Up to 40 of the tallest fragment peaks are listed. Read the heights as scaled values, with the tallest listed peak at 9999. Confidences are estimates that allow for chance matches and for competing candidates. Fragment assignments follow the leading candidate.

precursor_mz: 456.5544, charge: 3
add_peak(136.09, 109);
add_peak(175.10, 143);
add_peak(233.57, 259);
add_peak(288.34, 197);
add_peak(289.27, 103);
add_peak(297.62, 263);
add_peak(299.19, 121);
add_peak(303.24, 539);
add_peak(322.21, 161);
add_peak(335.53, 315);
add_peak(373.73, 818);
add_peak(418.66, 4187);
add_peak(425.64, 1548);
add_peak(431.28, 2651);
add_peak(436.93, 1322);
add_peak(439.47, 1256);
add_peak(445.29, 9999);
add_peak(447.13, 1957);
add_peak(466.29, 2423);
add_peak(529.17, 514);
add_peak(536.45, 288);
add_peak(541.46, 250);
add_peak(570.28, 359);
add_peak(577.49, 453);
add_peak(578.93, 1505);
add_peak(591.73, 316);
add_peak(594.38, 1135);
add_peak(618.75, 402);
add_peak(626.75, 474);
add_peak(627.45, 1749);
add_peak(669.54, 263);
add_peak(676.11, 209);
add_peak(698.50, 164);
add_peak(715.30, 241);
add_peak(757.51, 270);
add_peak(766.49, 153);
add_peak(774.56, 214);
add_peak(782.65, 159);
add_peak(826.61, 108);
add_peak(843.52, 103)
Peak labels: 303.24 is y2 | 466.29 is y3 | 594.38 is y4 | 757.51 is y5 | 529.17 is y7^2 | 578.93 is y8^2 | 627.45 is y9^2 | 418.66 is y9^3 | 774.56 is b6 | 431.28 is b4-NH3
Candidate: NPVHYYQYQR (prob. 0.99)
PTMs: none | Elemental formula: C63H86N18O17 | Monoisotopic mass: 1366.6418 Da | Error: -0.3 ppm | Share of listed intensity explained: 40% | Cleavages seen: 7 of 9 | Source protein: Peptide methionine sulfoxide reductase MsrA 2 (msrA2, P65445) | Protein positions: 151-160 | Species: Staphylococcus aureus | Neutral mass: 1366.641 Da | Order not shown by the fragments: H4-Y5, Q9-R10

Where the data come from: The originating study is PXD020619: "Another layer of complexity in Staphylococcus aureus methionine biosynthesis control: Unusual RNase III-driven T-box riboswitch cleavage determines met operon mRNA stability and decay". Sample origin: Staphylococcus aureus subsp. aureus str. Newman. Experimental condition: strain: Newman; material: cells; medium: chemically defined medium without methionine; treatment: methionine addition after methionine deprivation; dose: 10 mM methionine. Enzyme: trypsin. Fragment tolerance: 0.5 m/z.